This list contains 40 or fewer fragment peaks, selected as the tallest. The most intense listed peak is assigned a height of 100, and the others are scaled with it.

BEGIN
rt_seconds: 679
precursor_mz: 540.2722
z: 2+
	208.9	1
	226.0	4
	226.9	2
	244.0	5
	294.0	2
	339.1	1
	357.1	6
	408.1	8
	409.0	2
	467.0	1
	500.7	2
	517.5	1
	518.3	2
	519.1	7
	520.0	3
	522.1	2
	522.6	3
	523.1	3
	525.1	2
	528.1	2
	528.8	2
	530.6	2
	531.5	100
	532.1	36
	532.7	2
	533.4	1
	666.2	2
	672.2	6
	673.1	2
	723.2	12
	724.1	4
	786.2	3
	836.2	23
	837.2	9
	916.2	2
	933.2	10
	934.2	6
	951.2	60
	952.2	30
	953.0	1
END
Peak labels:
y3 +LPK	357.1
b6	723.2
b8 +LP	933.2
b7 or y7	836.2
precursor-H2O²⁺	531.5
precursor-NH3²⁺	532.1
b6 iso1	724.1
b8 iso1	934.2
Candidates, best first:
* ENYQSTLPK | 95%
Elemental formula: C47H74N12O17
Theoretical neutral mass: 1078.5295 Da
Precursor error: +0.3 ppm
Intensity explained: 53%
Backbone bonds with an ion: 2 of 8
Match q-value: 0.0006
Protein: Neurotrophin-3 (NTF3, P20783)
Protein positions: 57-65
Taxon: Homo sapiens
Neutral mass: 1078.530 Da

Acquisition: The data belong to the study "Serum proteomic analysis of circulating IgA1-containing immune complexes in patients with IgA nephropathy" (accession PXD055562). Sample species: Homo sapiens. The digest was prepared with trypsin. The mass spectrometer was LTQ Orbitrap Velos. Fragments were measured at unit resolution, so match them within 0.5 m/z.